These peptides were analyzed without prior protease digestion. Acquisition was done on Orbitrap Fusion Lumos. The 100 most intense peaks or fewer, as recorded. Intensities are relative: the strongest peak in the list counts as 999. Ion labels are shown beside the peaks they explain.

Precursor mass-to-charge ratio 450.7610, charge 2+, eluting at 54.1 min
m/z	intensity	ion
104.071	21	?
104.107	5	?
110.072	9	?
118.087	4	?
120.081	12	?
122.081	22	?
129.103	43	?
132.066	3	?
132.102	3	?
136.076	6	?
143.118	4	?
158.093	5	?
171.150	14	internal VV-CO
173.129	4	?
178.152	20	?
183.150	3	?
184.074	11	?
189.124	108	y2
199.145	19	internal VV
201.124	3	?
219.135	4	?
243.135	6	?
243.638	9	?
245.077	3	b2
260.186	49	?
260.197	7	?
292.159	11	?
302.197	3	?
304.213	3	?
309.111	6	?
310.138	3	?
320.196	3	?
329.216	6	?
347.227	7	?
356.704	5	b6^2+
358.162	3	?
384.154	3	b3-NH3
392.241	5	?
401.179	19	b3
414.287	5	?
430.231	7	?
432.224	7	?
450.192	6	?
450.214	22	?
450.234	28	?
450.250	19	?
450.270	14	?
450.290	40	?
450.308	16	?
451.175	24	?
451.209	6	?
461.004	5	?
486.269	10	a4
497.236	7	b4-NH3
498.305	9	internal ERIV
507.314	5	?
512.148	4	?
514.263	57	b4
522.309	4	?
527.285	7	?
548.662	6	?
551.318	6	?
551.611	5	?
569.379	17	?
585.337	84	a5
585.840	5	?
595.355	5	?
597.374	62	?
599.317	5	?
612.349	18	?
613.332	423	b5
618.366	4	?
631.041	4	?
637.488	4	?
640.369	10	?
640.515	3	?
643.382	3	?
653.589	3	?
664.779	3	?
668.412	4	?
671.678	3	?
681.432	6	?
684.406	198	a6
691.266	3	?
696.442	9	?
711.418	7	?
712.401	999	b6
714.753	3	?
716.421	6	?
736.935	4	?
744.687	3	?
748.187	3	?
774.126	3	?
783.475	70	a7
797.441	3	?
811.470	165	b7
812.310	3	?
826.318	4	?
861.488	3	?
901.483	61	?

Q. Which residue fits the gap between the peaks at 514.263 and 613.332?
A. The gap comes to 99.069. The residue that fits is valine (V), residue mass 99.068.

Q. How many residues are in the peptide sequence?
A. Peptide length = 8 residues.

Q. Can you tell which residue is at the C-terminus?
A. It is alanine (A).

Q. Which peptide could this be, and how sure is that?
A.
#1 DERIVVVA	very likely
#2 KQQEVVVA	long shot

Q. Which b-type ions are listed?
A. b2, b3, b4, b5, b6 and b7.

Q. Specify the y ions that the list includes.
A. y2.

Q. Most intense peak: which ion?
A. The peak at m/z 712.401 is the ion b6, which here means the first 6 residues (DERIVV), charge 1+.